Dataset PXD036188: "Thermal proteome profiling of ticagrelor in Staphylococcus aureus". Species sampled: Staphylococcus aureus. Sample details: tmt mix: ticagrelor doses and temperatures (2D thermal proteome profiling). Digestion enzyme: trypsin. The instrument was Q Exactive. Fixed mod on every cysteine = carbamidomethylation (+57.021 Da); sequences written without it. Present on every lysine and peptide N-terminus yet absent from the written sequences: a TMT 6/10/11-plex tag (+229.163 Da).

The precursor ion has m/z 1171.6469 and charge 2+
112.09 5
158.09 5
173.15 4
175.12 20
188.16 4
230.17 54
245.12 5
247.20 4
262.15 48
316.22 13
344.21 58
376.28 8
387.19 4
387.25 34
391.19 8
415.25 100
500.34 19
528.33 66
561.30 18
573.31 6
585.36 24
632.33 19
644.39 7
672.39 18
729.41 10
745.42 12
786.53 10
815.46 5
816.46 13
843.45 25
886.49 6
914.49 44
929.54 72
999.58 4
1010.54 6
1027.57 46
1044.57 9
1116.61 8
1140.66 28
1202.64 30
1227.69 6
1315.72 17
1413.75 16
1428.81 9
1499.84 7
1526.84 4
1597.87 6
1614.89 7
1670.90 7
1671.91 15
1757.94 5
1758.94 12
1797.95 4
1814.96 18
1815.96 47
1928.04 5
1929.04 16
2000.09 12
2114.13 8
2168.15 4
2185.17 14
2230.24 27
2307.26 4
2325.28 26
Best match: NAIGSGNALISADLALAGIESR (secure, 99%)
Modifications: only the fixed ones
Elemental formula: C97[13C]4H173N28[15N]O34
Calculated mass: 2341.2804 Da
Backbone bonds with an ion: 20 of 21
Observed mass: 2341.279 Da
Stretches of unproven order: G18-I19
Interpreted peaks: imm. R-NH3 at 112.09, y1-NH3 at 158.09, y1 at 175.12, whole tag at 230.17, y2-NH3 at 245.12, y2 at 262.15, a1 at 316.22, b1 at 344.21, internal ISAD at 387.19, a2 at 387.25, y3 at 391.19, b2 at 415.25, a3 at 500.34, b3 at 528.33, y5 at 561.30, b4 at 585.36, y6 at 632.33, a5 at 644.39, b5 at 672.39, b6 at 729.41, y7 at 745.42, a7 at 815.46, y8 at 816.46, b7 at 843.45, a8 at 886.49, b8 at 914.49, y9 at 929.54, a9 at 999.58, b9-NH3 at 1010.54, b9 at 1027.57, y10 at 1044.57, b10 at 1140.66, y12 at 1202.64, b11 at 1227.69, y13 at 1315.72, b13 at 1413.75, y14 at 1428.81, y15 at 1499.84, b14 at 1526.84, b15 at 1597.87, y17 at 1670.90, y18 at 1757.94, y19-NH3 at 1797.95, y19 at 1814.96, y20 at 1928.04